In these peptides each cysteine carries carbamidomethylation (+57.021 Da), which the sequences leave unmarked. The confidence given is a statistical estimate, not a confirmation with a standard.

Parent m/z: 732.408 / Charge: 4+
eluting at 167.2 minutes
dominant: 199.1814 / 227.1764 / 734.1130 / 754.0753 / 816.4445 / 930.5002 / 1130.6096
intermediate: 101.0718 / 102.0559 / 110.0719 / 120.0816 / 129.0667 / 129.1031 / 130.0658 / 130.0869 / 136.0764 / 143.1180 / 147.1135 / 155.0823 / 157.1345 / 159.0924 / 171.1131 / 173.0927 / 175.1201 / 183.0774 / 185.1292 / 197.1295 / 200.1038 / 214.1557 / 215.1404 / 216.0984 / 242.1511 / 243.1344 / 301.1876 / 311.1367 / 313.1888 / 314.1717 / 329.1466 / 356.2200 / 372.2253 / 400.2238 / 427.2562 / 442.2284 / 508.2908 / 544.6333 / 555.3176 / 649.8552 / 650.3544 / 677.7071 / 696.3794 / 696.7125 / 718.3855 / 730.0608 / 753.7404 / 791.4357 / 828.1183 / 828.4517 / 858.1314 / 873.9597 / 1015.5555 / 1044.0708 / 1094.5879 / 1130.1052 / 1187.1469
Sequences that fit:
1. LLEAQIATGGIIDPVHSHRVPVDVAYR - 0.99
PTMs: none
Molecular formula: C131H212N38O38
Calculated mass: 2925.5825 Da
Explained intensity: 81%
Cleavages seen: 15 of 26
Protein: Epiplakin (EPPK1, P58107)
Position in protein: 1680-1706
Species: Homo sapiens
Measured neutral mass: 2925.603 Da
Residues the ladder does not order: G10-I11, P14-V15, S17-D23, V24-Y26
Peak assignments:
- y(1), 175.1201
- y(4), 508.2908
- y(11)++, 649.8552
- y(12)++, 718.3855
- y(14)++, 816.4445
- y(14)+++, 544.6333
- y(15)++, 873.9597
- y(16)++, 930.5002
- y(18)++, 1015.5555
- y(19)++, 1044.0708
- y(19)+++, 696.3794
- y(20)++, 1094.5879
- y(20)+++, 730.0608
- y(21)++, 1130.1052
- y(21)+++, 753.7404
- y(22)+++, 791.4357
- b(2), 227.1764
- b(3), 356.2200
- b(4), 427.2562
- b(5), 555.3176
- a(2), 199.1814
- int. GI-CO, 143.1180
- int. AT-H2O, 155.0823
- int. IA-CO, 157.1345
- int. GI, 171.1131
- int. AT, 173.0927
- int. IA, 185.1292
- int. PV, 197.1295
- int. AQ, 200.1038
- int. QI-CO, 214.1557
- int. LE-CO, 215.1404
- int. TGG, 216.0984
- int. QI, 242.1511
- int. LE, 243.1344
- int. EAQ-H2O, 311.1367
- int. AQI, 313.1888
- int. LEA, 314.1717
- int. EAQ, 329.1466
- int. LEAQ, 442.2284
- immonium Q, 101.0718
- immonium E, 102.0559
- immonium H, 110.0719
- immonium Y, 136.0764
- y(11)++ isotope, 650.3544
- y(19)+++ isotope, 696.7125
- y(21)+++ isotope, 754.0753
- y(21)++ isotope, 1130.6096

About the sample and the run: The sample was sourced from Homo sapiens. Sample conditions: material: cell line; clinical group: cervical cancer; strain: ME180C13. Digested with trypsin. Method used for fragmentation: HCD.